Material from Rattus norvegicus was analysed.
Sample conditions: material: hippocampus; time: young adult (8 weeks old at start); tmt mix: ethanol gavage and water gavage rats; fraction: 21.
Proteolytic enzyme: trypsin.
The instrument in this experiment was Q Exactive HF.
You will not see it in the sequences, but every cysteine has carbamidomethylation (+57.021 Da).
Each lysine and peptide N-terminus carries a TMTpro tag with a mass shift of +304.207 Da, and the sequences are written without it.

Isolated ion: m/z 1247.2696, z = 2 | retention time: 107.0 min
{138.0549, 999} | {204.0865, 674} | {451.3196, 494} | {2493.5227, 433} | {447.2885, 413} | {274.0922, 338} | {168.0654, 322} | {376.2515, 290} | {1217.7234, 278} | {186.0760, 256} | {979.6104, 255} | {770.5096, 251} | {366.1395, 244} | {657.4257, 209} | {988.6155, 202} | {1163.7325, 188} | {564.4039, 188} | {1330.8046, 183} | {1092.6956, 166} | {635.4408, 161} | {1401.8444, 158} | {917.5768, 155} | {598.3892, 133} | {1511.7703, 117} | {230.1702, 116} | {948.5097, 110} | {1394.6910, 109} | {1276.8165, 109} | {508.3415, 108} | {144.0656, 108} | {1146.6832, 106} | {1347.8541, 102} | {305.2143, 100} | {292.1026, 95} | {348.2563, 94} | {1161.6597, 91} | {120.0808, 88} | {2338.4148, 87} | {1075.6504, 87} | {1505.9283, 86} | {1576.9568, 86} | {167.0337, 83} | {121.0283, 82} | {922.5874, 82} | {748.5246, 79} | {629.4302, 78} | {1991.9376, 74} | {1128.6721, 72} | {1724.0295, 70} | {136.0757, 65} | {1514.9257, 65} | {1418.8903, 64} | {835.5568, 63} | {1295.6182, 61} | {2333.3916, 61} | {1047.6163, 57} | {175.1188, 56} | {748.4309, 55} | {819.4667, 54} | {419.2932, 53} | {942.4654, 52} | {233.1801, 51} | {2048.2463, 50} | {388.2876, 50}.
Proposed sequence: AAPILFASAALALGSSLALK (prob. 99%)
Modified residues: only the fixed ones | Chemical formula: C104[13C]14H199N23[15N]4O30 | Precursor error: +0.8 ppm | Matched intensity: 54% | From protein: Synaptic vesicle glycoprotein 2A (Sv2a, Q02563) | Residues: 713-732 | Protein's organism: Rattus norvegicus | Neutral mass: 2492.525 Da | Order not fixed by the main ion series: P3-I4
Labelled peaks:
  451.3196 y_1
  2493.5227 precursor
  447.2885 b_2
  376.2515 b_1
  1217.7234 b_10
  979.6104 y_7
  770.5096 b_5
  657.4257 b_4
  988.6155 b_7
  1163.7325 y_9
  564.4039 y_2
  1330.8046 b_11
  1092.6956 y_8
  635.4408 y_3
  1401.8444 b_12
  917.5768 b_6
  1276.8165 y_10
  1146.6832 b_9
  1347.8541 y_11
  305.2143 cleaved tag
  348.2563 a_1
  120.0808 immonium F
  1075.6504 b_8
  1505.9283 y_13
  1576.9568 y_14
  922.5874 y_6
  748.5246 y_4
  629.4302 a_4
  1128.6721 b_9-H2O
  1724.0295 y_15
  1514.9257 b_13
  1418.8903 y_12
  835.5568 y_5
  419.2932 a_2